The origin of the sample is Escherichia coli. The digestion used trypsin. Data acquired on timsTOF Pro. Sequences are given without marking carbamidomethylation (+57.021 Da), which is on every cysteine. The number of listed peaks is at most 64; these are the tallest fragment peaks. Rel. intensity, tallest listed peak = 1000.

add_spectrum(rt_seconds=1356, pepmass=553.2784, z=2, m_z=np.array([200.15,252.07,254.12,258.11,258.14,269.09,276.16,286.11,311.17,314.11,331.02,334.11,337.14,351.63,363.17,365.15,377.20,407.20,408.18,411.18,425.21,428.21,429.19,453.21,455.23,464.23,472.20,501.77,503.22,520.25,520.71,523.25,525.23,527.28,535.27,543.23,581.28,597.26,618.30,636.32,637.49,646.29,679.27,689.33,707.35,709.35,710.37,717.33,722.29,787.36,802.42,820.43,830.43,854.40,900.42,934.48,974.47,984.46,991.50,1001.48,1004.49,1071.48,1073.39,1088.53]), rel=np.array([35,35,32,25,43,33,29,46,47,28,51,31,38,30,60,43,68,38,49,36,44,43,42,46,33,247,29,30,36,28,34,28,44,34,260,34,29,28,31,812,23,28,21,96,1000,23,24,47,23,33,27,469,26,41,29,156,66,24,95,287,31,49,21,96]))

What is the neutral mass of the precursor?
1104.542 Da, obtained as 2 × (m/z − 1.00728).

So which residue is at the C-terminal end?
Lysine, K.

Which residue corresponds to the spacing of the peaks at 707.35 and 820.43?
The observed gap, 113.08, agrees with the residue mass of leucine or isoleucine (L/I), 113.08.

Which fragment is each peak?
258.14 = y2-H2O, 269.09 = b3-NH3, 276.16 = y2, 286.11 = b3, 377.20 = y3, 453.21 = b5-NH3, 464.23 = y4, 535.27 = y5, 618.30 = y6-H2O, 636.32 = y6, 689.33 = y7-H2O, 707.35 = y7, 802.42 = y8-H2O, 820.43 = y8, 934.48 = y9, 974.47 = y10-NH3, 991.50 = y10

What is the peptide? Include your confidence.
NGNLATASTEK (almost certain)

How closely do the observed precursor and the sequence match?
Error in ppm: +1.0 (calculated m/z 553.2778).

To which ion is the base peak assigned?
m/z: 707.35 | Ion: y7 | Description: the last 7 residues (ATASTEK), charge 1+

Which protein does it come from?
Hydrogenase-1 large chain (hyaB, P0ACD8), residues 479 to 489.